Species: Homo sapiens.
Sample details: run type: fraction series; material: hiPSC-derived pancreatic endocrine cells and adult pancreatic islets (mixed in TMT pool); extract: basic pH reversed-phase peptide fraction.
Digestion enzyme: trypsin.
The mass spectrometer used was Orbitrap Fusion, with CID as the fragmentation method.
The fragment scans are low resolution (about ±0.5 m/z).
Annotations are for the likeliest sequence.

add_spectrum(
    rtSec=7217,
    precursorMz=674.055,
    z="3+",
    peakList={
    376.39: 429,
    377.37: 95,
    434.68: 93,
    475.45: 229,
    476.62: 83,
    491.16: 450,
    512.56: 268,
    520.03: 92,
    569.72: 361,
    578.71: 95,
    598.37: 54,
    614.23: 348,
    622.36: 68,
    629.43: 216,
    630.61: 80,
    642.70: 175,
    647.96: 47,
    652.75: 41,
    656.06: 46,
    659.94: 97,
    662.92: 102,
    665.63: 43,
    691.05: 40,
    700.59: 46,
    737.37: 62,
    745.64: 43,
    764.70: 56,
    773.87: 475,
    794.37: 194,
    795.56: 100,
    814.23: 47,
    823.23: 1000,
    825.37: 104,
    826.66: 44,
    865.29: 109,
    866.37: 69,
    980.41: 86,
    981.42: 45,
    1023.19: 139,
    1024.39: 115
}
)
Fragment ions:
376.39,y1
475.45,y2
622.36,y3
737.37,y4
794.37,y5
865.29,y6
598.37,y10(2+)
647.96,y11(2+)
629.43,b4
825.37,b6
578.71,b10(2+)
614.23,b11(2+)
642.70,b12(2+)
773.87,b14(2+)
823.23,b15(2+)
520.03,b9-H2O(2+)
691.05,b13-H2O(2+)
377.37,y1 M+1
476.62,y2 M+1
630.61,b4 M+1
795.56,y5 M+1
866.37,y6 M+1
Peptide matches: {"(+229.16)-QASLPVSGSVAGDFVK(+229.16)": "99%"}
Mods: a TMT 6/10/11-plex tag on the N-terminus and a TMT 6/10/11-plex tag on K16
Theoretical neutral mass: 2019.1406 Da
Share of listed intensity explained: 66%
Bond coverage: 9 of 15
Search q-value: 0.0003
From protein: Serine/threonine-protein kinase WNK2 (WNK2, Q9Y3S1)
Protein positions: 1860-1875